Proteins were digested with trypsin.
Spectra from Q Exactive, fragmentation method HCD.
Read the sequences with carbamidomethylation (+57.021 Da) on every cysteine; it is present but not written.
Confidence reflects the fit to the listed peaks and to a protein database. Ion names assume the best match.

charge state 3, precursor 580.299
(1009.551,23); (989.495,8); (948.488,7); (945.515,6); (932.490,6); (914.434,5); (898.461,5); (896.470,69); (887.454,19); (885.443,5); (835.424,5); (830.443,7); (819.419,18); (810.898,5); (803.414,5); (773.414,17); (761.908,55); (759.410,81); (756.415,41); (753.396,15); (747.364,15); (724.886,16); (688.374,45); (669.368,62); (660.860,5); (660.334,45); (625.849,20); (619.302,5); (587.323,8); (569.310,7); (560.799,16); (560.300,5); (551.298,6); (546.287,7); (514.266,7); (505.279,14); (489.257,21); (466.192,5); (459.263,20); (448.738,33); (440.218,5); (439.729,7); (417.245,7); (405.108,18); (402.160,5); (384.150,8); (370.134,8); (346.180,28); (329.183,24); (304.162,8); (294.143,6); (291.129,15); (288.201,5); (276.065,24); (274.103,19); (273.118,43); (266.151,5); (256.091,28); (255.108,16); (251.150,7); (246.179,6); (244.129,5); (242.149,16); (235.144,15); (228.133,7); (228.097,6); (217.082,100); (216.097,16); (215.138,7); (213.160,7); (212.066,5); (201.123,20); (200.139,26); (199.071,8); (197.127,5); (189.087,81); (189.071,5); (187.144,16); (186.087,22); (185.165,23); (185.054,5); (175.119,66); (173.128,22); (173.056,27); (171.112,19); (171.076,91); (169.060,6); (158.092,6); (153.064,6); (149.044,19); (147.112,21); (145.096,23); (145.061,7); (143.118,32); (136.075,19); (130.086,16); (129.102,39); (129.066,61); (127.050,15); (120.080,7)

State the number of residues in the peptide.
Number of residues: 16.

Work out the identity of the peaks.
y1 +R at 175.119 | y3 +GN at 346.180 | y4 +I at 459.263 | y5 +Q at 587.323 | y6 +T at 688.374 | y7 +A at 759.410 | y8 +H at 896.470 | y8++ at 448.738 | y9 +L at 1009.551 | y9++ at 505.279 | y10++ +Q at 569.310 | y11++ +L at 625.849 | y12++ +S at 669.368 | y14++ +GQ at 761.908 | y15++ +D at 819.419 | b2 +TD at 217.082 | b3 +G at 274.103 | b4 +Q at 402.160 | y1-NH3 at 158.092 | y8-H2O++ at 439.729 | y10-H2O++ at 560.300 | y10-NH3++ at 560.799 | y12-NH3++ at 660.860 | y13-NH3++ at 724.886 | y14-NH3++ at 753.396 | b2-H2O at 199.071 | b3-H2O at 256.091 | b4-H2O at 384.150 | a2 at 189.087 | int IG-CO at 143.118 | int DG-CO at 145.061 | int IG at 171.112 | int DG at 173.056 | int SL-CO at 173.128 | int GQ at 186.087 | int SL at 201.123 | int QS at 216.097 | int LQ at 242.149 | int LH at 251.150 | int GQS-H2O at 255.108 | int GQS at 273.118 | int QSL at 329.183

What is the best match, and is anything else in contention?
TDGQSLQLHATQIGNR 0.99

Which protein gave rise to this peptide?
Perlecan-like perl 1 protein (perl 1, A0A0F6QN00, Trichoplax adhaerens), residues 4978 to 4993.

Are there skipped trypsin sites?
None present.

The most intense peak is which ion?
Ion: b2. m/z: 217.082. Corresponds to the first 2 residues (TD), charge 1+.